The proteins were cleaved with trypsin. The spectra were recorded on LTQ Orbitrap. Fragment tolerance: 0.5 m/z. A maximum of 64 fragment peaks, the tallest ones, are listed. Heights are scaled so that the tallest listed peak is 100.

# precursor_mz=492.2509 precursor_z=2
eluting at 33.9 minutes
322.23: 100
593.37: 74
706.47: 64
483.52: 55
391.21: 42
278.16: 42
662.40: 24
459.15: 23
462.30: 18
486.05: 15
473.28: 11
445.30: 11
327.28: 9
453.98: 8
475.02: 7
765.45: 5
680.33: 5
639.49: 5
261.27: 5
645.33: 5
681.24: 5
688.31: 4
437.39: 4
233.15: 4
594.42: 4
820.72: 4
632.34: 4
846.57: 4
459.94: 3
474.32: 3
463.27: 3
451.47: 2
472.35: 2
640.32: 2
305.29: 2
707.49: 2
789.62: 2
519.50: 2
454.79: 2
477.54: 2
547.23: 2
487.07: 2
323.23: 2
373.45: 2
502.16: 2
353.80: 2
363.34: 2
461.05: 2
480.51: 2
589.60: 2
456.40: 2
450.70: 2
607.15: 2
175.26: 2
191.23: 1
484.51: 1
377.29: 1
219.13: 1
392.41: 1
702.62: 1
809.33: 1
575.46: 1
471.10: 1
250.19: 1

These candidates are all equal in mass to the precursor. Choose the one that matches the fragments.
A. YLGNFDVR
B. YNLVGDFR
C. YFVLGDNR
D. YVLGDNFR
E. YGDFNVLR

Candidate B, YNLVGDFR.

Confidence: very strong
Fragment ions:
322.23	y2
437.39	y3
593.37	y5
706.47	y6
278.16	b2
391.21	b3
662.40	b6
305.29	y2-NH3
261.27	b2-NH3
472.35	b4-H2O
473.28	b4-NH3
645.33	b6-NH3
462.30	a4
483.52	p-H2O++
392.41	b3 isotope
474.32	b4-NH3 isotope
594.42	y5 isotope
707.49	y6 isotope